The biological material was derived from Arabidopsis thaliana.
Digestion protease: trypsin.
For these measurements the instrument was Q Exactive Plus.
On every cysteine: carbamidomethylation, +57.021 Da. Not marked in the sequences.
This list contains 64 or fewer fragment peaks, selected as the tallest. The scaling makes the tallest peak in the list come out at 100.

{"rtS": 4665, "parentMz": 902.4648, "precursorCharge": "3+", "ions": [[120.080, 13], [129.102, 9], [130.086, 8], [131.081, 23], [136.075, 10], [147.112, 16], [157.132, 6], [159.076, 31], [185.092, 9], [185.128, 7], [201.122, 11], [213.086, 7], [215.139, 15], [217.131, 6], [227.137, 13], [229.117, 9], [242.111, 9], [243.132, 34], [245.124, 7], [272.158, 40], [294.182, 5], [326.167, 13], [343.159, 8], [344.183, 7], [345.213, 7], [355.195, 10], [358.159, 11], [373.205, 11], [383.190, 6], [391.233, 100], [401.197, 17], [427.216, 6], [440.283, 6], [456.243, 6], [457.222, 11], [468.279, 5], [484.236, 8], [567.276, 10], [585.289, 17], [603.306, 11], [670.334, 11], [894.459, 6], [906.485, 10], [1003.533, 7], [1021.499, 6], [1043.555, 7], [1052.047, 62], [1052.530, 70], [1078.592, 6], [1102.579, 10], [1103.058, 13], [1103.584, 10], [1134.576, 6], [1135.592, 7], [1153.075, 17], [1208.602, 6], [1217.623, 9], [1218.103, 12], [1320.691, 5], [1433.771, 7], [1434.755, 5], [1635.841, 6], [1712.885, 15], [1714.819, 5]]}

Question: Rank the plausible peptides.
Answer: SALETTPGSLLSDLWLDRFPDPFK
Chance of being right: 99%

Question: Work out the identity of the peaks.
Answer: 147.11 -> y(1), 294.18 -> y(2), 391.23 -> y(3), 906.49 -> y(7), 1021.50 -> y(8), 1134.58 -> y(9), 1320.69 -> y(10), 1433.77 -> y(11), 1635.84 -> y(13), 1003.53 -> y(17)++, 1102.58 -> y(19)++, 1153.08 -> y(20)++, 1217.62 -> y(21)++, 159.08 -> b(2), 272.16 -> b(3), 401.20 -> b(4), 603.31 -> b(6), 1052.05 -> b(19)++, 129.10 -> y(1)-H2O, 130.09 -> y(1)-NH3, 245.12 -> y(4)-NH3++, 1043.56 -> y(18)-NH3++, 1208.60 -> y(21)-H2O++, 383.19 -> b(4)-H2O, 484.24 -> b(5)-H2O, 585.29 -> b(6)-H2O, 131.08 -> a(2), 185.09 -> int(PD-CO), 185.13 -> int(AL), 201.12 -> int(SL), 213.09 -> int(PD), 229.12 -> int(DL), 343.16 -> int(TPGS), 344.18 -> int(LET), 355.20 -> int(PGSL), 468.28 -> int(PGSLL), 120.08 -> imm(F)

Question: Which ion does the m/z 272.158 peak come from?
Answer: m/z 272.158 is b(3): the first 3 residues (SAL), charge 1+.

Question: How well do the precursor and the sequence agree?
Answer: Referenced to the computed m/z of 902.4656, the error is -0.8 ppm.